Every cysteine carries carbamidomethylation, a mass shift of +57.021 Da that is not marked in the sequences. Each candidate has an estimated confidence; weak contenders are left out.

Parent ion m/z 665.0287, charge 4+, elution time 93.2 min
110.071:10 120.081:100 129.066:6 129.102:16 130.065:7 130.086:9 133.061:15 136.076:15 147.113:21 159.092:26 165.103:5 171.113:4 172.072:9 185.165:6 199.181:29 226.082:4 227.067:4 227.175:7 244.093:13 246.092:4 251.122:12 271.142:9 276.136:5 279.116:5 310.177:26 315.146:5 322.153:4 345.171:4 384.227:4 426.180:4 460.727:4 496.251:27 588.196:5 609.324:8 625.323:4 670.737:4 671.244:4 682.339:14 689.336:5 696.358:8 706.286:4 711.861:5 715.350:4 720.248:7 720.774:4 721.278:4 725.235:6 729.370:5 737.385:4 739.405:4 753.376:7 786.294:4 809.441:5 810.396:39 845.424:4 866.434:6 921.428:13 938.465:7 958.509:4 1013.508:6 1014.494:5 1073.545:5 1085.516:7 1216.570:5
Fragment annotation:
m/z 120.08: immonium F
m/z 810.40: y6
m/z 496.25: y3
m/z 159.09: immonium W
m/z 310.18: y2
m/z 147.11: y1
m/z 129.10: y1-H2O
m/z 136.08: immonium Y
m/z 682.34: y4
m/z 244.09: b2
m/z 921.43: y7-NH3
m/z 251.12: internal MF-CO
m/z 172.07: internal GN
m/z 130.09: y1-NH3
m/z 938.47: y7
m/z 1085.52: y8
m/z 753.38: y5
m/z 129.07: internal GA
m/z 725.24: b6
m/z 276.14: internal FQ
m/z 1216.57: y9
m/z 315.15: internal GAW
m/z 279.12: internal MF
m/z 171.11: internal AV
m/z 226.08: b2-H2O
m/z 227.07: b2-NH3
Peptide matches:
- DQDNDLNTGNCAVMFQGAWWYK with an aluminium ion in place of three protons (+23.958 Da) (unlocalised) - 90%
Protein match: Ficolin-2 (FCN2, Q15485); Position in protein: 247-268; Neutral mass: 2656.086 Da

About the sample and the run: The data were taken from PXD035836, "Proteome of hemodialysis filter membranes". organism=Homo sapiens. Conditions of this sample: material: hemodialysis membrane eluate; clinical group: end stage renal disease; treatment: hemodialysis; extract: chaotropic buffer elution; time: day 5; method: Orbitrap Exploris 480 with FAIMS. The proteins had been digested by trypsin. Fragmentation: HCD.